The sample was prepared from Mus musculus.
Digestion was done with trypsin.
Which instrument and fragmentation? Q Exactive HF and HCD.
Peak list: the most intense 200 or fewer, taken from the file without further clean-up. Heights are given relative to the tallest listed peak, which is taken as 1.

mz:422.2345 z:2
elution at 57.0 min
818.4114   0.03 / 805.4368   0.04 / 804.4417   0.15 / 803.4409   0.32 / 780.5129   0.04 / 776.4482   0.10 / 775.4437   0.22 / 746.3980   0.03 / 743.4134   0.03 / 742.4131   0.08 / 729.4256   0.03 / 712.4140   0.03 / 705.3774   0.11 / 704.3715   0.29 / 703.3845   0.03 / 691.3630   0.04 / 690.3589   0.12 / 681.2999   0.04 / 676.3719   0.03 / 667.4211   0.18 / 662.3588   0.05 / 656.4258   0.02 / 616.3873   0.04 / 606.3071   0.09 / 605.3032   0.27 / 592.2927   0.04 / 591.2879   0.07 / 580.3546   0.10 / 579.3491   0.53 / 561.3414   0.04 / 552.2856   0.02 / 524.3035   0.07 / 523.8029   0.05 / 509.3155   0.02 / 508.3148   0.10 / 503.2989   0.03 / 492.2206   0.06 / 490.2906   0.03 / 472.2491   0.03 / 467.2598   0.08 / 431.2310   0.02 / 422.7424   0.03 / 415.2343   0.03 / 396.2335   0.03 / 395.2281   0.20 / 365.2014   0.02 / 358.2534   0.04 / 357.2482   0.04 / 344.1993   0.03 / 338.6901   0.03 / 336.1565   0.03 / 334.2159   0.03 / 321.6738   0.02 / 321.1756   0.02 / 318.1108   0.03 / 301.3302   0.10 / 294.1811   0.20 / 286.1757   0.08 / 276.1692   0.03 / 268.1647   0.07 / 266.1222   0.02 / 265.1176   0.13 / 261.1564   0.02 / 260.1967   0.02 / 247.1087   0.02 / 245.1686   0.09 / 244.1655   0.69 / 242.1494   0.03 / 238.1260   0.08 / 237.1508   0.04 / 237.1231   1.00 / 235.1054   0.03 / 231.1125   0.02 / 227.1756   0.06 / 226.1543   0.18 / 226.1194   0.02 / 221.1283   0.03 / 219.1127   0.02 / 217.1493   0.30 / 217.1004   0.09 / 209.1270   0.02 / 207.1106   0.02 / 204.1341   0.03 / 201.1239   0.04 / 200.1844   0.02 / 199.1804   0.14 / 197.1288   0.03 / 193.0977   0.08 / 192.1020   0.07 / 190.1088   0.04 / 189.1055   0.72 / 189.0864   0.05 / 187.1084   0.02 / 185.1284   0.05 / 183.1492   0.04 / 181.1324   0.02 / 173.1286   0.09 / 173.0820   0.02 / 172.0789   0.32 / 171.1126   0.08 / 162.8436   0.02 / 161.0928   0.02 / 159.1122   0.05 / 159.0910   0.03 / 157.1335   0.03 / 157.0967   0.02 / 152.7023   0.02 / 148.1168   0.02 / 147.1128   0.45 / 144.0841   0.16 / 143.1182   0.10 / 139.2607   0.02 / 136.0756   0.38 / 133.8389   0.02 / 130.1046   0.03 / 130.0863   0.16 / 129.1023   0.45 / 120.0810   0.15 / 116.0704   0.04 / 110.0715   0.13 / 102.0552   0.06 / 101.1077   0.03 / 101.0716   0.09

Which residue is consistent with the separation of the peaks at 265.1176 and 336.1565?
Observed difference: 71.0389. Matching residue: alanine (A). Residue mass: 71.0371.

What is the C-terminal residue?
K, that is, lysine.

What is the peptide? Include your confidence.
TYALTFK [0.99]

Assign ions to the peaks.
101.11: imm. K
120.08: imm. F
129.10: y1-H2O
130.09: y1-NH3
130.10: y1-H2O iso1
136.08: imm. Y
147.11: y1
148.12: y1 iso1
237.12: a2
238.13: a2 iso1
247.11: b2-H2O
265.12: b2
266.12: b2 iso1
268.16: ALT-H2O internal
276.17: y2-H2O
286.18: ALT internal
294.18: y2
336.16: b3
395.23: y3
396.23: y3 iso1
431.23: b4-H2O
508.31: y4
509.32: y4 iso1
561.34: y5-H2O
579.35: y5
580.35: y5 iso1
742.41: y6
743.41: y6 iso1

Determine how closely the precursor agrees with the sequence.
Against the calculated m/z of 422.2342, the error is +0.8 ppm.

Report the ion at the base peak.
The signal at m/z 237.1231 is annotated a2: the first 2 residues (TY), charge 1+, minus CO.